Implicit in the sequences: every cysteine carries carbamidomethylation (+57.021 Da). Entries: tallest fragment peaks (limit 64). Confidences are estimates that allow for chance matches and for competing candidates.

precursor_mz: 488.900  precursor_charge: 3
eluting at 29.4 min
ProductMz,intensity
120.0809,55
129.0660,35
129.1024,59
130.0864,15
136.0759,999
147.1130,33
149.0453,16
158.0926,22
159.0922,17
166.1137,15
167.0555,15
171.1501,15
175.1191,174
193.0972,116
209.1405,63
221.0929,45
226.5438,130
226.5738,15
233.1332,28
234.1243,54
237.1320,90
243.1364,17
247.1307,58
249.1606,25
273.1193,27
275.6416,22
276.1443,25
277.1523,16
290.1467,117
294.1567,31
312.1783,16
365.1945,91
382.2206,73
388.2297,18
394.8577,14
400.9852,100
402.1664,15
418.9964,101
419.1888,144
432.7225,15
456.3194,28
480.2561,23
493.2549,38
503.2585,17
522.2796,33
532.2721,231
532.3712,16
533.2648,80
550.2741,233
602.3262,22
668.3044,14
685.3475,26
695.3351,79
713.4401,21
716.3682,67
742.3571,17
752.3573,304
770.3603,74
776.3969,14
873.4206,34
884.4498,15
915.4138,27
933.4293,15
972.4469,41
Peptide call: HVGAQGYGYLEDR [0.99]
Modifications: none
Elemental formula: C64H93N19O21
Calculated mass: 1463.6793 Da
Matched intensity: 72%
Cleavages seen: 11 of 12
Ion assignments: internal-GA 129.0660; imm(Y) 136.0759; y1-NH3 158.0926; y1 175.1191; internal-GY-CO 193.0972; a2 209.1405; internal-GY 221.0929; b2 237.1320; internal-LE 243.1364; b5^2+ 247.1307; y2-NH3 273.1193; b6^2+ 275.6416; b3-H2O 276.1443; y2 290.1467; b3 294.1567; b4 365.1945; y3-NH3 402.1664; y3 419.1888; b5 493.2549; a6 522.2796; y4 532.2721; b6 550.2741; y5 695.3351; y6 752.3573; b8 770.3603; y7 915.4138; b9 933.4293; y8 972.4469

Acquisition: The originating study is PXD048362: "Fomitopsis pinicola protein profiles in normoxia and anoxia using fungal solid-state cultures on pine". The biological source of the sample is Fomitopsis pinicola. Proteolysis: trypsin. Instrument of acquisition: Orbitrap Exploris 480.